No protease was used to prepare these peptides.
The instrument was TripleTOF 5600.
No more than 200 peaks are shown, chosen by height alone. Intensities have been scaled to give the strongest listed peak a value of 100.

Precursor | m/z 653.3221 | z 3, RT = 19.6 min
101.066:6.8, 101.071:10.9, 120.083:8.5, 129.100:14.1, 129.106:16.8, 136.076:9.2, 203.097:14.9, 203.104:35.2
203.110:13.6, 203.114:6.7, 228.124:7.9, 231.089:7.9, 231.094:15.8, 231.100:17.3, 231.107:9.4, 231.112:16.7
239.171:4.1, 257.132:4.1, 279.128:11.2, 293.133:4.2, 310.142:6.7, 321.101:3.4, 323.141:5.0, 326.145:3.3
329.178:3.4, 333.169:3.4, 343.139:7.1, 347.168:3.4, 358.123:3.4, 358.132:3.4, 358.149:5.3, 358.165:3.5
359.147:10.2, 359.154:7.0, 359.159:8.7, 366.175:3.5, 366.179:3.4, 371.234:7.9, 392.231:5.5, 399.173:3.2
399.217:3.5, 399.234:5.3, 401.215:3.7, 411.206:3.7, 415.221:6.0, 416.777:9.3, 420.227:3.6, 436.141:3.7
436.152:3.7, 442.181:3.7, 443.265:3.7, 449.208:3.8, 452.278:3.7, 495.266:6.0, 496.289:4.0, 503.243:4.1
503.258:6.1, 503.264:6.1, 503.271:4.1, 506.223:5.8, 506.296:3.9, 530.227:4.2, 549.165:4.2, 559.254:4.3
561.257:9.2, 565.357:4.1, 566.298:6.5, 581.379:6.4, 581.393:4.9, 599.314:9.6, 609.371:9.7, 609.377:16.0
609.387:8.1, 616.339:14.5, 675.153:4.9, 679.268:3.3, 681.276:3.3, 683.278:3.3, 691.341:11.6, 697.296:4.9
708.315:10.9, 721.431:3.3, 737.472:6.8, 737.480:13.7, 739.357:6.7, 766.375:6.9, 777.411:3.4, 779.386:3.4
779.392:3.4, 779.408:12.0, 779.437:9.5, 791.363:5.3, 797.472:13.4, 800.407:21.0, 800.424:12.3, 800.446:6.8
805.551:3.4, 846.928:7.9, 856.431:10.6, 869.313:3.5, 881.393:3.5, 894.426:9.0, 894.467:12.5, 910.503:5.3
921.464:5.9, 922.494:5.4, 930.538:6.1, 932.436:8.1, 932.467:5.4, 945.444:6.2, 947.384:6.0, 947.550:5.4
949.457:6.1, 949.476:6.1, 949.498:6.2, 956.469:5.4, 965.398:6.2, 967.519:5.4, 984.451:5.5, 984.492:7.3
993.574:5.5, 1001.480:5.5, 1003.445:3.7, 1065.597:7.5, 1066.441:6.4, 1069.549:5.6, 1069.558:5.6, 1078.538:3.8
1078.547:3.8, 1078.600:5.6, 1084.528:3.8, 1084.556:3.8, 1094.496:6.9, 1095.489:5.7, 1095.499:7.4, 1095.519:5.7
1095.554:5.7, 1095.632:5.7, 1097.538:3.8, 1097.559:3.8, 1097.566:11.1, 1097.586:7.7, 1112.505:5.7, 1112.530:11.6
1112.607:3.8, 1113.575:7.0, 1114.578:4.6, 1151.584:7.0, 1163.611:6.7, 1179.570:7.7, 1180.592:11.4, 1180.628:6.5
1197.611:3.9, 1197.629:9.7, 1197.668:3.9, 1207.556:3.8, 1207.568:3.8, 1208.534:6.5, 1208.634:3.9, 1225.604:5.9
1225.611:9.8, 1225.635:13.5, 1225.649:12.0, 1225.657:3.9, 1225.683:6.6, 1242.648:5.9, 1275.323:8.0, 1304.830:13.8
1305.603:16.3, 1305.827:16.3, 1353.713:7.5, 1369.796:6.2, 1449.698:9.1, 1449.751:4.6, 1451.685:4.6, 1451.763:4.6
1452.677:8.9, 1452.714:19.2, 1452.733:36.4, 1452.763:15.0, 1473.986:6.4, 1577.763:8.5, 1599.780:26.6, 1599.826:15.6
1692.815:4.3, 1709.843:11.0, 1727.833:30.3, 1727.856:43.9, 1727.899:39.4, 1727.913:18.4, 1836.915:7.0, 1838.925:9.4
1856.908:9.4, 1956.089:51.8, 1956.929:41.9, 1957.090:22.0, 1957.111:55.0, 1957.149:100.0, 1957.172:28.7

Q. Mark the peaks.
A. 101.07 Q immonium; 120.08 F immonium; 136.08 Y immonium; 203.10 a2; 231.10 b2; 347.17 int(QFA); 358.13 y4-NH3; 359.15 b3; 495.27 y9-H2O(2+); 503.26 y5; 506.22 b4; 559.25 b5-H2O; 599.31 y6-NH3; 616.34 y6; 691.34 y12(2+); 779.41 y7; 800.41 y14(2+); 1066.44 b9; 1163.61 y10; 1179.57 b10; 1452.73 y13; 1599.78 y14; 1709.84 y15-H2O; 1727.86 y15; 1838.93 y16-H2O; 1856.91 y16

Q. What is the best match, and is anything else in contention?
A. TEQFASMRDLYIKNGQG [0.99]

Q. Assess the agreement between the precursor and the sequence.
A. theoretical_mz=653.3194; error=+4.1 ppm.